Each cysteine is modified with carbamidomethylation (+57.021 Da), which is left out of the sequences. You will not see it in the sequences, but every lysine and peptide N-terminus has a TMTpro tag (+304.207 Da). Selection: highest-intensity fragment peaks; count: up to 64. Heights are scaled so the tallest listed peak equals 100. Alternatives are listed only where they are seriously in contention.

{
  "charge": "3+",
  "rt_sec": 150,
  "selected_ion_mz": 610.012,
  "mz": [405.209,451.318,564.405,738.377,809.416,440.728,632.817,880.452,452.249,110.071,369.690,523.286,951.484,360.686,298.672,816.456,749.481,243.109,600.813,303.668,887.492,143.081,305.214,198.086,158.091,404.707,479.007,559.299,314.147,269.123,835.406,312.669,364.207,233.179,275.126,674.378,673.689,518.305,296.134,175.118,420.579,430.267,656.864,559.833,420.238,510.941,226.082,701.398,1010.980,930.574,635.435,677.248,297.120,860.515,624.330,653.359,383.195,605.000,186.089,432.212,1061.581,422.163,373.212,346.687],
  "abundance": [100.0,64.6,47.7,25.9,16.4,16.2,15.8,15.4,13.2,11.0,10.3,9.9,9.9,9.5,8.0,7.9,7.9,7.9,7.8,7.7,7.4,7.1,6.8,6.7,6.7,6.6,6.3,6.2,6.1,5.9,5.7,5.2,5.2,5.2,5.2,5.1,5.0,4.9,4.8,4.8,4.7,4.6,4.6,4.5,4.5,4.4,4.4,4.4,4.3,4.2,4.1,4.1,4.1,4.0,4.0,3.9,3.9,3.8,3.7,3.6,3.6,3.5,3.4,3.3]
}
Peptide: M(+15.99)ATNAAAQNAIK (confident)
Modified residues: oxidation on M1
Elemental formula: C65[13C]14H136N18[15N]4O24S
Intensity explained: 41%
Bond coverage: 11 of 11
Species: Homo sapiens
Neutral mass: 1827.014 Da
Interpreted peaks: 305.214: tag ion, 314.147: internal AQN, 451.318: y1+, 452.249: b1+, 523.286: b2+, 564.405: y2+, 624.330: b3+, 635.435: y3+, 674.378: b4-CH4SO+, 738.377: b4+, 749.481: y4+, 809.416: b5+, 816.456: b6-CH4SO+, 860.515: y5-NH3+, 880.452: b6+, 887.492: b7-CH4SO+, 951.484: b7+

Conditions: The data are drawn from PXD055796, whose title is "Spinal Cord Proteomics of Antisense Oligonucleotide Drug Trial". Biological source: Homo sapiens. Recorded for this sample: run type: fraction series; material: spinal cord tissue; extract: high-pH reversed-phase peptide fraction; fraction: 05. Protein cleavage by trypsin. Spectra were recorded on Orbitrap Astral using HCD fragmentation.